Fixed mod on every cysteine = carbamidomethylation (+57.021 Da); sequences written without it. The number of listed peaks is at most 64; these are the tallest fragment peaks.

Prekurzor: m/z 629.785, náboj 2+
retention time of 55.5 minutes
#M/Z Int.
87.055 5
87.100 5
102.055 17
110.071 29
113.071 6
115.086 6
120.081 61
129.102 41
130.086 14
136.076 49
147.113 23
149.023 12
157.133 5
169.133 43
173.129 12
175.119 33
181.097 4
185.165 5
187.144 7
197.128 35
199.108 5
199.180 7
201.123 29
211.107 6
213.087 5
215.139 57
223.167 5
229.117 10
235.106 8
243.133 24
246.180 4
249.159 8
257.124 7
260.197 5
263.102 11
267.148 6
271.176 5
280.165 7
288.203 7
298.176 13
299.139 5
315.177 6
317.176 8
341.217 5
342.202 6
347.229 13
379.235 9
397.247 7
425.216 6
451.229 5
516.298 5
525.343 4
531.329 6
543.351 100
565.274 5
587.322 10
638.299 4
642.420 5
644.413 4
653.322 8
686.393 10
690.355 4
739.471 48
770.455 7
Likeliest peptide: FDATWTSSSEK, probability 90%
Molecular formula: C55H79N13O21
Theoretical neutral mass: 1257.5513 Da
Matched intensity: 19%
Taxon: Schistosoma mansoni
Residues the ladder does not order: F1-D2, A3-W5, T6-E10
Peak identities:
immonium E: 102.055
immonium F: 120.081
y1-H2O: 129.102
y1-NH3: 130.086
y1: 147.113
a2: 235.106
b2: 263.102
y6: 638.299

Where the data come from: Source organism: Schistosoma mansoni. Conditions of this sample: material: male posterior third (back end); time: adult, 45 days after mouse infection; sex: male. The enzyme used for digestion was trypsin.